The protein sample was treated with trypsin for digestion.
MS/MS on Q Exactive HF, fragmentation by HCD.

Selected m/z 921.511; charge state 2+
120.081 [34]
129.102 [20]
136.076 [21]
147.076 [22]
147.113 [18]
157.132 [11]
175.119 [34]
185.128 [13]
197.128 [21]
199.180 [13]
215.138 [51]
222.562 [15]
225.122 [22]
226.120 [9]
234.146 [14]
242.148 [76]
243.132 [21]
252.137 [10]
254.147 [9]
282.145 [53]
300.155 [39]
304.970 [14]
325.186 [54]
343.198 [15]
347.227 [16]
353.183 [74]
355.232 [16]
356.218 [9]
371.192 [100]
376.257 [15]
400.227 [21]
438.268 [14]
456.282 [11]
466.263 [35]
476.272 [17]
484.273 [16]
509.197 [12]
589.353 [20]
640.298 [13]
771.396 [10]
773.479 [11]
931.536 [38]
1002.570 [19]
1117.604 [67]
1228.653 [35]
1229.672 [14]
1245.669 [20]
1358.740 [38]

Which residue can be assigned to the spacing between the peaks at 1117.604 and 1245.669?
The peaks are 128.065 apart, matching glutamine (Q) with residue mass 128.059.

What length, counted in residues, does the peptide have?
Residue count: 18.

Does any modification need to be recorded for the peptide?
Reportable modification: yes; deamidation on N8.

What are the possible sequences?
1. EIGAILQN(+0.98)AGTAILELSK (high)

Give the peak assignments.
- b4, 371.192
- int. LQ, 242.148
- b4-18, 353.183
- y11, 1117.604
- b3-18, 282.145
- a2, 215.138
- b3, 300.155
- y13, 1358.740
- y9, 931.536
- b5-18, 466.263
- y12-17, 1228.653
- b2-18, 225.122
- b2, 243.132
- y5, 589.353
- y12, 1245.669
- y1-18, 129.102
- y10, 1002.570
- y1, 147.113
- y4, 476.272
- y3, 347.227
- b5, 484.273
- int. ILQ, 355.232
- a4, 343.198
- y2, 234.146
- int. AI, 185.128
- a5, 456.282
- y7, 773.479
- int. AI-28, 157.132
- int. ILE, 356.218

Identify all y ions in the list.
y1, y2, y3, y4, y5, y7, y9, y10, y11, y12 and y13.